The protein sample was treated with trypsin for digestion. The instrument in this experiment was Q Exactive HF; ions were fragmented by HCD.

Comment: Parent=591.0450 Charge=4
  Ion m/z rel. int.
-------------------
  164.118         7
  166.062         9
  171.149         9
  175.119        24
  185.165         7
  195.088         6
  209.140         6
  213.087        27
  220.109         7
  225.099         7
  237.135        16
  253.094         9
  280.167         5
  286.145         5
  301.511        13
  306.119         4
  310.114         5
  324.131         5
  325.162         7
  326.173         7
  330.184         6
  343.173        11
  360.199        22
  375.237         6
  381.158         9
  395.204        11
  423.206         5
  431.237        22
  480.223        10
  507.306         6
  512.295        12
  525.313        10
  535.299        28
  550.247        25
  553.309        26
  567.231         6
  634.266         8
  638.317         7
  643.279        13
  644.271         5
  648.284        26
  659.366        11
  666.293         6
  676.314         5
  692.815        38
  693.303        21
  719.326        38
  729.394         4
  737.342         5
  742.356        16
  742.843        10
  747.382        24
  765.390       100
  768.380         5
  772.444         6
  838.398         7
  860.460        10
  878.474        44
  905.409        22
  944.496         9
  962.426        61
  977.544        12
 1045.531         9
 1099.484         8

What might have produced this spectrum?
EGRPLPDLVVADHGWAGC[Carbamidomethyl]AGQR
Confidence: 99%
Other candidates: none close

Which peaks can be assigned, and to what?
175.119  y1
195.088  internal HG
213.087  internal PD
225.099  internal DH-CO
253.094  internal DH
310.114  internal DHG
324.131  internal ADH
325.162  b3-H2O
326.173  internal LPD
343.173  b3
360.199  y3
431.237  y4
525.313  a5
535.299  b5-H2O
550.247  y10++
553.309  b5
643.279  y12++
648.284  y6
692.815  y13++
719.326  y7
747.382  b7-H2O
765.390  b7
860.460  b8-H2O
878.474  b8
905.409  y8
962.426  y9
977.544  b9
1099.484  y10

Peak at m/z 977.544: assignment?
Assignment for m/z 977.544: b9, i.e. the first 9 residues (EGRPLPDLV), charge 1+.

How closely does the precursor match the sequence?
The mass error is +2.7 ppm, as the calculated m/z is 591.0434.

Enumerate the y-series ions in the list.
y1, y3, y4, y6, y7, y8, y9, y10, y12 and y13.

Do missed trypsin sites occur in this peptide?
None.